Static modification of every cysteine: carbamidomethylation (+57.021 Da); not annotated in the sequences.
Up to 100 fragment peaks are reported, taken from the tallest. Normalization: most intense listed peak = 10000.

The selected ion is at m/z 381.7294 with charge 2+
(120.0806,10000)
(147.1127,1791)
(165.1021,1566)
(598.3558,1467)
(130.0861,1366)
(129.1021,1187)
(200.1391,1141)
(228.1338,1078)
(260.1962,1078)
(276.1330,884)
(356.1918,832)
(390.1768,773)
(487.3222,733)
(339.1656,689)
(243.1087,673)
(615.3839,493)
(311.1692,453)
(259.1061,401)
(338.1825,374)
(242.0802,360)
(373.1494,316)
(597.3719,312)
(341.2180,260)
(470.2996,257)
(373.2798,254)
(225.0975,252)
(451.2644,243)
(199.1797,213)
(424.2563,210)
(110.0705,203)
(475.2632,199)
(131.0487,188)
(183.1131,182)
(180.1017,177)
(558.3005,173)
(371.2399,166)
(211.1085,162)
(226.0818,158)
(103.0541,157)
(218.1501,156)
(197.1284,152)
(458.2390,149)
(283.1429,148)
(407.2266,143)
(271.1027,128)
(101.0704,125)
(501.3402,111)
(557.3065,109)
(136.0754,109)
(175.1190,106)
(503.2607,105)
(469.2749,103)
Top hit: FGAGAVLK [60%]; alternatively another sequence or form [40%]
Measured neutral mass: 761.444 Da
Assignments: 120.0806 imm(F), 147.1127 y1+, 598.3558 y7-NH3+, 130.0861 y1-NH3+, 129.1021 y1-H2O+, 228.1338 int GAV, 260.1962 y2+, 276.1330 b3+, 487.3222 y5+, 615.3839 y7+, 341.2180 int GAVL, 470.2996 y5-NH3+, 475.2632 a6+, 503.2607 b6+

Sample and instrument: Cleavage enzyme: trypsin. Measured on Orbitrap Fusion Lumos.